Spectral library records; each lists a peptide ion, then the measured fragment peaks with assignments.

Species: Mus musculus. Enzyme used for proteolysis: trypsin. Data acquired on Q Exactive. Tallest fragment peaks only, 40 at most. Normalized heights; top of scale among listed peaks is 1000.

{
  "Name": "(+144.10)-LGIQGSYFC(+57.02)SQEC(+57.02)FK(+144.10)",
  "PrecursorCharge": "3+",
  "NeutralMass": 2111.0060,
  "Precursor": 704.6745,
  "moz": [110.071, 120.081, 133.043, 136.076, 145.108, 156.077, 159.092, 163.118, 175.119, 258.193, 283.140, 291.215, 428.300, 438.284, 443.274, 501.280, 535.263, 544.251, 544.322, 556.358, 598.315, 614.366, 640.355, 658.365, 672.881, 682.402, 699.321, 700.411, 727.356, 771.449, 795.346, 845.466, 863.475, 900.492, 908.430, 1036.491, 1053.585, 1165.531, 1200.651, 1264.596],
  "int": [550, 763, 206, 510, 636, 288, 276, 246, 421, 177, 178, 926, 265, 262, 230, 227, 196, 159, 159, 186, 272, 182, 162, 1000, 248, 310, 497, 236, 177, 479, 225, 171, 199, 739, 200, 212, 210, 385, 268, 405],
  "label": ["", "immonium F", "immonium C(cam)", "immonium Y", "tag ion", "", "", "", "", "b1", "", "y1", "b3", "y2", "", "", "", "", "", "b4", "y3", "", "", "", "", "b6-H2O", "", "b6", "y4", "", "", "b7-H2O", "b7", "", "", "", "", "", "", ""]
}
Posterior probability: 99%

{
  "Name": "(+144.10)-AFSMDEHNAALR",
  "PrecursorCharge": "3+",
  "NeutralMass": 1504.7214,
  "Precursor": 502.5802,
  "moz": [110.071, 136.076, 145.108, 158.092, 175.119, 216.146, 221.103, 249.098, 258.193, 271.176, 289.162, 291.215, 341.194, 359.240, 373.220, 386.253, 404.299, 430.277, 432.237, 450.247, 469.290, 469.748, 470.250, 517.383, 527.294, 544.321, 574.331, 630.358, 680.889, 681.382, 696.315, 712.353, 745.387, 759.486, 794.407, 795.390, 825.359, 858.475, 858.551, 891.470],
  "int": [784, 240, 605, 203, 829, 206, 125, 123, 146, 159, 192, 591, 168, 142, 218, 137, 312, 414, 177, 226, 131, 167, 1000, 132, 175, 864, 164, 176, 138, 246, 669, 122, 180, 225, 175, 415, 254, 230, 141, 154],
  "label": ["immonium H", "", "tag ion", "y1-NH3", "y1", "b1", "", "", "", "y2-NH3", "", "", "y6++", "y3", "", "", "", "y4", "b3-H2O", "b3", "", "", "", "", "y5-NH3", "y5", "", "", "", "y6", "b5", "", "", "", "", "", "b6", "", "", ""]
}
Posterior probability: 99%

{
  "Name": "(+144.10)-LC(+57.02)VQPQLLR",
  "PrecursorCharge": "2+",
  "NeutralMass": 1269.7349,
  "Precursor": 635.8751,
  "moz": [101.071, 110.071, 120.081, 136.076, 145.108, 157.097, 158.093, 163.118, 175.119, 226.119, 230.198, 258.193, 272.172, 291.215, 315.215, 337.150, 339.202, 349.720, 378.246, 414.283, 418.224, 426.283, 513.352, 517.293, 609.371, 626.399, 644.380, 645.351, 687.346, 698.433, 754.457, 766.435, 769.470, 853.525, 879.519, 896.459, 971.494, 1013.556, 1126.640, 1173.553],
  "int": [97, 273, 135, 288, 530, 134, 123, 105, 695, 207, 135, 254, 115, 378, 161, 100, 176, 148, 132, 458, 270, 114, 281, 199, 146, 604, 95, 375, 154, 333, 241, 124, 141, 273, 110, 103, 167, 792, 1000, 138],
  "label": ["immonium Q", "", "", "", "tag ion", "", "y1-NH3", "", "y1", "", "a1", "b1", "", "", "", "", "int(PQL)", "", "", "", "b2", "", "", "b3", "y5-NH3", "y5", "", "b4", "", "", "y6", "", "", "y7", "", "", "", "y8", "", ""]
}
Posterior probability: 99%

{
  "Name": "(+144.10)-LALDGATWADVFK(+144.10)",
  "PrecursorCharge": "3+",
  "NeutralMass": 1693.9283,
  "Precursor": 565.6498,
  "moz": [120.081, 130.065, 132.081, 136.076, 145.109, 154.047, 159.092, 187.087, 187.108, 215.139, 225.102, 258.193, 260.139, 288.135, 291.214, 329.230, 356.124, 414.320, 438.283, 442.314, 463.764, 477.761, 508.254, 537.352, 557.341, 614.364, 652.379, 655.320, 657.404, 685.400, 723.416, 730.350, 731.352, 742.420, 758.451, 768.437, 786.448, 844.436, 909.497, 1158.588],
  "int": [128, 173, 47, 51, 94, 53, 1000, 91, 65, 120, 56, 57, 69, 57, 497, 106, 54, 72, 831, 165, 49, 55, 51, 292, 319, 301, 417, 58, 100, 348, 296, 56, 84, 54, 50, 401, 271, 71, 44, 54],
  "label": ["immonium F", "", "", "", "tag ion", "", "immonium W", "", "", "", "", "b1", "int(TW-CO)", "int(TW)", "y1", "b2", "", "a3", "y2", "b3", "", "", "", "y3", "b4", "b5", "y4", "", "a6", "b6", "y5", "", "", "", "a7", "b7-H2O", "b7", "", "y6", "b10"]
}
Posterior probability: 99%

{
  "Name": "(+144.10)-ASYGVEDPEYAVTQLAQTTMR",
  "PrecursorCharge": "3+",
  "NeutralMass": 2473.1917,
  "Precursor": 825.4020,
  "moz": [136.076, 145.108, 175.119, 183.149, 185.092, 199.107, 200.102, 211.143, 216.146, 227.103, 230.113, 235.108, 289.132, 291.216, 306.159, 342.130, 390.164, 438.247, 445.218, 466.242, 508.256, 523.263, 594.337, 622.332, 636.313, 707.349, 751.372, 781.418, 799.325, 820.436, 848.388, 866.402, 871.312, 948.492, 1006.519, 1049.541, 1092.495, 1148.612, 1204.692, 1219.644],
  "int": [858, 77, 163, 61, 51, 86, 50, 58, 73, 317, 126, 73, 50, 51, 72, 74, 63, 92, 68, 174, 95, 297, 101, 264, 88, 379, 296, 124, 50, 215, 73, 1000, 162, 189, 50, 449, 379, 108, 88, 78],
  "label": ["immonium Y", "tag ion", "y1", "", "", "int(PE-CO)", "int(AQ)", "", "b1", "int(PE)", "int(TQ)", "int(YA)", "y2-NH3", "", "y2", "int(EDP)", "int(PEY)", "a3", "", "b3", "y4", "b4", "a5", "b5", "y5", "y6", "b6", "", "", "y7", "b7-H2O", "b7", "", "y8", "", "y9", "b9", "y10", "", "y11"]
}
Posterior probability: 99%

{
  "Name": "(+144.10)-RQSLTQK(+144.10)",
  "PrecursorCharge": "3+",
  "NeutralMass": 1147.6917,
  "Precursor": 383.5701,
  "moz": [110.071, 145.108, 163.119, 175.119, 185.092, 200.638, 218.162, 228.183, 239.114, 244.657, 246.157, 246.193, 258.654, 261.152, 267.109, 279.162, 291.215, 301.199, 313.175, 328.696, 329.195, 361.885, 393.193, 400.268, 402.247, 406.742, 420.258, 428.263, 464.267, 488.307, 492.262, 499.275, 499.337, 516.302, 520.322, 527.332, 557.318, 591.331, 601.392, 656.387],
  "int": [1000, 152, 48, 57, 47, 164, 74, 65, 48, 190, 145, 53, 122, 66, 74, 448, 994, 290, 68, 66, 312, 64, 407, 196, 625, 67, 798, 448, 150, 48, 235, 63, 53, 61, 74, 169, 336, 70, 52, 62],
  "label": ["", "tag ion", "", "", "", "", "", "", "", "", "", "", "b3++", "", "", "", "y1", "", "", "", "", "", "", "", "y2-NH3", "", "", "", "", "a3", "", "b3-NH3", "", "b3", "y3", "", "", "", "", ""]
}
Posterior probability: 85%